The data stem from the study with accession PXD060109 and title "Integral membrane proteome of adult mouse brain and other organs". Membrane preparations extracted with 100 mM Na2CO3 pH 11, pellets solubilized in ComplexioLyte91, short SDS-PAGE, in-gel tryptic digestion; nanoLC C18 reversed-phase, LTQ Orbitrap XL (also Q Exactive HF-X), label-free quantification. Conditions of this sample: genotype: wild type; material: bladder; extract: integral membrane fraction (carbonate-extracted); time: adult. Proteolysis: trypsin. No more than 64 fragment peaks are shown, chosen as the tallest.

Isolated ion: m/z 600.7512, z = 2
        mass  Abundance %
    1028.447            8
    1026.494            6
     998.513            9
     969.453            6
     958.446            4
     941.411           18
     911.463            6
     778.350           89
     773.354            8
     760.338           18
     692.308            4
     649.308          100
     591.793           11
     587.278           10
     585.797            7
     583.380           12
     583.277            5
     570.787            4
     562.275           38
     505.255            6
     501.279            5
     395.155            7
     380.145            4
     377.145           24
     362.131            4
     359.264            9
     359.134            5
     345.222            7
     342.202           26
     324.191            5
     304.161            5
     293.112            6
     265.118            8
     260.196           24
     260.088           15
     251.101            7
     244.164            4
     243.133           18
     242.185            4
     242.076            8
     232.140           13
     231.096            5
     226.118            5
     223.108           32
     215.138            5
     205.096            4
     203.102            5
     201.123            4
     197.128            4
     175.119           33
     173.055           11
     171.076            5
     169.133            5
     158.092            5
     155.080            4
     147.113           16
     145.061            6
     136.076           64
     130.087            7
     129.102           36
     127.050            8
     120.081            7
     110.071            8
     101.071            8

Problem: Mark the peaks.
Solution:
175.119 → y(1)
232.140 → y(2)
345.222 → y(3)
505.255 → y(4)
562.275 → y(5)
649.308 → y(6)
778.350 → y(7)
941.411 → y(8)
1028.447 → y(9)
173.055 → b(2)
260.088 → b(3)
158.092 → y(1)-17
760.338 → y(7)-18
242.076 → b(3)-18
145.061 → a(2)
223.108 → int. SY-28
251.101 → int. SY
265.118 → int. YE-28
293.112 → int. YE
380.145 → int. SYE
136.076 → imm(Y)

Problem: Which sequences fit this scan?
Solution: GDSYESGC[+57.0215]LGR - 99%

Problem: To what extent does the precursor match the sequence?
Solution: From the calculated m/z, 600.7511, an error of +0.1 ppm follows.

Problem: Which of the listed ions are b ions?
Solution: b2 and b3.